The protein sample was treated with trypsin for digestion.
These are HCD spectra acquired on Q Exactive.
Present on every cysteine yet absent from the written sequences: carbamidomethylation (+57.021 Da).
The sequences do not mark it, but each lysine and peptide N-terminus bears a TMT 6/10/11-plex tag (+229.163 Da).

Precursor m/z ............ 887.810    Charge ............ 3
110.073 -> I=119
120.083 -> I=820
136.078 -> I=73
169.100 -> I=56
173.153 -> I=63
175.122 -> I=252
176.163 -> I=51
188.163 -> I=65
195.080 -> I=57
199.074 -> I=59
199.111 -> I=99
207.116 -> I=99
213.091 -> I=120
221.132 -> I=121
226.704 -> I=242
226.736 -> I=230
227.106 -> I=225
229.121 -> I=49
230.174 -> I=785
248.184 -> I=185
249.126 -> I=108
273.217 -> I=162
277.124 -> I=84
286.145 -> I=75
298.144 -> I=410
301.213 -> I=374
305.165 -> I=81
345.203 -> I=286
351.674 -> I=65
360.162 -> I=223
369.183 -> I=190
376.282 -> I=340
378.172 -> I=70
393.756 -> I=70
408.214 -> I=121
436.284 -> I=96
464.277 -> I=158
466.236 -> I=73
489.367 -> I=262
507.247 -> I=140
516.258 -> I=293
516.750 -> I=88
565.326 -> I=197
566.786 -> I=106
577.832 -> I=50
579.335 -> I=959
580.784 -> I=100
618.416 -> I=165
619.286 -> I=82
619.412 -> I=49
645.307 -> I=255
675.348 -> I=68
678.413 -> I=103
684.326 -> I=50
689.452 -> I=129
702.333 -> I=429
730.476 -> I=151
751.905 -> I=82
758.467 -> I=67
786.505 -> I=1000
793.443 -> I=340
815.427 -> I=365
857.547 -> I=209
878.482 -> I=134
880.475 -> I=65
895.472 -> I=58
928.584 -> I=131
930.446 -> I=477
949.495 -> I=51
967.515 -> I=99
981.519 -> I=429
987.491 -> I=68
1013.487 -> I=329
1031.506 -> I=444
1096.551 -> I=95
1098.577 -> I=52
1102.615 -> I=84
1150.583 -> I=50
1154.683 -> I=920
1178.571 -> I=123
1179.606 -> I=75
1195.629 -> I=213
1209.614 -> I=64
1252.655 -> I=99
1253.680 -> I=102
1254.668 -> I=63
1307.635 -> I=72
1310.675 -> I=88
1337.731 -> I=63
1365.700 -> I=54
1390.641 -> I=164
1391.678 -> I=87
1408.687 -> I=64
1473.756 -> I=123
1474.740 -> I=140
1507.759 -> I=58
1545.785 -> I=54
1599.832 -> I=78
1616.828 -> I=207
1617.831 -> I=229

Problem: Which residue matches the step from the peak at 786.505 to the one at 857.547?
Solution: Taking the difference yields 71.042, in agreement with alanine (A), residue mass 71.037.

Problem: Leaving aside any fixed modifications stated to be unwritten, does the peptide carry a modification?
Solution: Yes, list deamidation on N1.

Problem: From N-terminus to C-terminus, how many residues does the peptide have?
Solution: It contains 22 residues.

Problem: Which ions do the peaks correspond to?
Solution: {"376.282": "y1", "489.367": "y2", "618.416": "y3", "689.452": "y4", "786.505": "y5", "393.756": "y5++", "857.547": "y6", "928.584": "y7", "1154.683": "y9", "345.203": "b1", "645.307": "b5", "702.333": "b6", "815.427": "b7", "930.446": "b8", "1031.506": "b9", "1178.571": "b10", "1307.635": "b11", "1408.687": "b12", "1507.759": "b13", "1150.583": "y21-NH3++", "684.326": "b6-H2O", "1013.487": "b9-H2O", "1390.641": "b12-H2O", "169.100": "internal AP", "199.111": "internal PE-CO", "221.132": "internal TF-CO", "227.106": "internal PE", "229.121": "internal LD", "249.126": "internal TF", "277.124": "internal FE", "286.145": "internal GLD", "298.144": "internal PEA", "360.162": "internal TFE-H2O", "369.183": "internal PEAA", "378.172": "internal TFE", "466.236": "internal PEAAP", "120.083": "immonium F", "230.174": "tag ion", "619.412": "y3 isotope"}

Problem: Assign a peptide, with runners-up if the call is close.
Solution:
1) N(+0.98)GGGEGLDTFETVPEAAPAELK | 98%

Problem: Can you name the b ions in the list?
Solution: b1, b5, b6, b7, b8, b9, b10, b11, b12 and b13.

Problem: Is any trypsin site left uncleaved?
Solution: None.

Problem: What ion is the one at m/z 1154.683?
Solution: The peak at m/z 1154.683 is the ion y9, which here means the last 9 residues (PEAAPAELK), charge 1+.

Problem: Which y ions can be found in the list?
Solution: y1, y2, y3, y4, y5, y6, y7 and y9.